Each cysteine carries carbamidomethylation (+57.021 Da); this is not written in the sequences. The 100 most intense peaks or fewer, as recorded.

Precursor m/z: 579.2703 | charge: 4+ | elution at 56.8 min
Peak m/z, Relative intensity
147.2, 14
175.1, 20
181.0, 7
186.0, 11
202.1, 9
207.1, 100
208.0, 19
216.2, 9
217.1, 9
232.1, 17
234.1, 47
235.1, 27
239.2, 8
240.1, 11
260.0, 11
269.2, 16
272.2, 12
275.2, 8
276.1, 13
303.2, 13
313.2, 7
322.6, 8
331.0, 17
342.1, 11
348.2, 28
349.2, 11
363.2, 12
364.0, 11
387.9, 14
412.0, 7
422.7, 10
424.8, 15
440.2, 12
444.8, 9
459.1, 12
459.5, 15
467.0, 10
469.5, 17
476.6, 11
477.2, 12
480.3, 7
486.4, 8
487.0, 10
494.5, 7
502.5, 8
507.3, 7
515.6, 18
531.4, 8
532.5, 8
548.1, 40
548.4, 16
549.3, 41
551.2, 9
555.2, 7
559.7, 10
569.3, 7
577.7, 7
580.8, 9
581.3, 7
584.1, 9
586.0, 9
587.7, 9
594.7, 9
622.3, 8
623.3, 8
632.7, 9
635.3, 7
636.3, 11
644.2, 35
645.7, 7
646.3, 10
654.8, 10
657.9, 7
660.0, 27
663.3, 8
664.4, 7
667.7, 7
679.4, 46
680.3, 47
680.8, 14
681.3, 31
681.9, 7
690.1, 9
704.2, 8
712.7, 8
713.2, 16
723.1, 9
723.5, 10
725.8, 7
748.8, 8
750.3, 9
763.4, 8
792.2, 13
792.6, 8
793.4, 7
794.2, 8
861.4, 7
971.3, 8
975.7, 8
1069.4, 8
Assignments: 147.2 -> y1 | 234.1 -> y2 | 348.2 -> y3 | 477.2 -> y4 | 239.2 -> y4++ | 548.1 -> y5 | 679.4 -> y6 | 792.2 -> y7 | 363.2 -> b3 | 663.3 -> b5 | 750.3 -> b6 | 712.7 -> b11++ | 216.2 -> y2-H2O | 581.3 -> y10-H2O++ | 861.4 -> b7-NH3 | 623.3 -> b10-H2O++ | 207.1 -> a2 | 635.3 -> a5 | 217.1 -> b2-H2O or y2-NH3
Shortlist:
#1 SFQYHSKEQQCVIMAENSK | 99%
Modifications: only the fixed ones
Formula: C98H152N28O33S2
Calculated monoisotopic mass: 2313.0518 Da
Error: +0.1 ppm
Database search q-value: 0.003
Taxon: Mus musculus
Order taken from the database: S1-Q3, Y4-H5, K7-C11

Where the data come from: The sample under study is from Mus musculus. Digestion of the proteins employed trypsin. Fragments were measured at unit resolution, so match them within 0.5 m/z.